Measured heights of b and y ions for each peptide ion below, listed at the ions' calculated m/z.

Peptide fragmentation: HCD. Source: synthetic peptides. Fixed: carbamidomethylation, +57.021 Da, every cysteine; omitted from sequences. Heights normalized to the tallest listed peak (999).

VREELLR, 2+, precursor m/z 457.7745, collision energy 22
(175.119,869) (y1+)
(256.177,90) (b2+)
(288.203,150) (y2+)
(385.219,619) (b3+)
(401.287,290) (y3+)
(408.240,120) (y6++)
(514.262,370) (b4+)
(627.346,340) (b5+)
(659.372,370) (y5+)
(740.430,999) (b6+)

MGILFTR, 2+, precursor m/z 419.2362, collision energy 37
(175.119,619) (y1+)
(189.069,460) (b2+)
(276.167,200) (y2+)
(302.153,120) (b3+)
(423.235,619) (y3+)
(536.319,999) (y4+)
(649.403,210) (y5+)
(706.425,999) (y6+)

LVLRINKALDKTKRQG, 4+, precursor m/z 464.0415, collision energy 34
(213.160,80) (b2+)
(295.174,30) (y5++)
(359.222,180) (y6++)
(360.199,50) (y3+)
(416.735,70) (y7++)
(454.806,40) (b8++)
(473.277,80) (y8++)
(482.345,20) (b4+)
(488.294,100) (y4+)
(508.796,100) (y9++)
(509.974,40) (y13+++)
(547.669,999) (y14+++)
(568.861,10) (b10++)
(572.844,30) (y10++)
(580.692,699) (y15+++)
(589.342,260) (y5+)
(629.865,20) (y11++)
(686.407,30) (y12++)
(709.472,10) (b6+)
(717.437,120) (y6+)
(832.464,140) (y7+)
(908.604,10) (b8+)
(945.548,60) (y8+)
(1016.585,10) (y9+)

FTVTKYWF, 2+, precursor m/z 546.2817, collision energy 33
(166.086,619) (y1+)
(249.123,869) (b2+)
(352.166,190) (y2+)
(449.239,110) (b4+)
(515.229,140) (y3+)
(643.324,410) (y4+)
(740.398,230) (b6+)
(744.372,999) (y5+)
(843.440,799) (y6+)
(944.488,320) (y7+)